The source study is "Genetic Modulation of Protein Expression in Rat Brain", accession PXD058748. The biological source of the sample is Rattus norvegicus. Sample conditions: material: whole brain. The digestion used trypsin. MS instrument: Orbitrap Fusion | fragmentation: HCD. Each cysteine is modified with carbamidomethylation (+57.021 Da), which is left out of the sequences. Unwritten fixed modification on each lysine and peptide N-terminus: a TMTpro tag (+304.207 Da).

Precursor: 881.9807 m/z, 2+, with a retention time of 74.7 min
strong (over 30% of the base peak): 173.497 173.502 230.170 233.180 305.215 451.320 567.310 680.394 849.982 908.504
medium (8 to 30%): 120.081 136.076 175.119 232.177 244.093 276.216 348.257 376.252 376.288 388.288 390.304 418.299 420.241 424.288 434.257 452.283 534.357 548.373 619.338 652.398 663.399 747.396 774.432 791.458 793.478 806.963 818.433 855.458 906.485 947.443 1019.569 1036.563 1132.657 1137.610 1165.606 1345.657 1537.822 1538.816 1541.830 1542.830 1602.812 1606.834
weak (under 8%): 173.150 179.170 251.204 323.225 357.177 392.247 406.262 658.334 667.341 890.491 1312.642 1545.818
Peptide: FDILDQEM[Oxidation]K (secure, 99%)
Modified residues: oxidation on M8 | Calculated monoisotopic mass: 1761.9468 Da | Precursor mass error: +0.0 ppm | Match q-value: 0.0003 | Precursor neutral mass: 1761.947 Da | Stretches of unproven order: none
Assigned peaks:
451.32: y1
855.46: y4
452.28: b1
567.31: b2
680.39: b3
793.48: b4
908.50: b5
1036.56: b6
1165.61: b7
1312.64: b8
534.36: y2-CH4SO
663.40: y3-CH4SO
791.46: y4-CH4SO
906.49: y5-CH4SO
1019.57: y6-CH4SO
1132.66: y7-CH4SO
890.49: b5-H2O
424.29: a1
652.40: a3
1137.61: a7
849.98: p-CH4SO²⁺
357.18: int. LDQ
120.08: imm. F
305.22: whole tag